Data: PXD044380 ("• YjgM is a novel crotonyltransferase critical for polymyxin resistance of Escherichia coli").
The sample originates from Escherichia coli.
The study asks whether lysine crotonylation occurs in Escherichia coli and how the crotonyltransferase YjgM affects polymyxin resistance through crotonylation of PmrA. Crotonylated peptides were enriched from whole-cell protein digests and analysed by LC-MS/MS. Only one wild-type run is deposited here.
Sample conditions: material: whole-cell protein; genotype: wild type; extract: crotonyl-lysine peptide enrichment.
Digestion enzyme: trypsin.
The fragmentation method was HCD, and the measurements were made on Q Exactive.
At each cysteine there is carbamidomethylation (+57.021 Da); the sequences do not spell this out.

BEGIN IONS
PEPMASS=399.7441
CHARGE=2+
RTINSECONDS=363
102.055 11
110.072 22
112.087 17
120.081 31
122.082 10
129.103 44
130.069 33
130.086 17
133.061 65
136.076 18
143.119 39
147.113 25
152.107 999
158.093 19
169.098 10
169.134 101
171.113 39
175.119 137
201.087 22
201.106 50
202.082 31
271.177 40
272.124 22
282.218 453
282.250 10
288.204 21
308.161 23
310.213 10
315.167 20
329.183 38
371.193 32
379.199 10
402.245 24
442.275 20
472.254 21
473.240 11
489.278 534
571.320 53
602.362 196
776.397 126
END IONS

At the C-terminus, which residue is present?
Arginine (R)

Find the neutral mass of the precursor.
It comes to 797.474 Da, via (m/z − 1.00728) × 2.

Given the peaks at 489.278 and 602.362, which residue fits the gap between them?
The gap comes to 113.084. The residue that fits is leucine or isoleucine (L/I), residue mass 113.084.

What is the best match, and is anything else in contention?
K(+68.03)LSGGIR (confident)

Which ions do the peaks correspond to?
112.087 → imm. R-NH3
143.119 → int(GI-CO)
158.093 → y1-NH3
169.134 → a1
171.113 → int(GI)
175.119 → y1
202.082 → int(SGG)
271.177 → y2-NH3
282.218 → a2
288.204 → y2
310.213 → b2
315.167 → int(LSGG)
402.245 → y4
472.254 → y5-NH3
489.278 → y5
602.362 → y6

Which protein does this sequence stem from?
ATP synthase subunit alpha (atpA, P0ABB2), residues 388 to 394.

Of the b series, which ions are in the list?
b2.

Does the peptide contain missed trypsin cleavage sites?
None.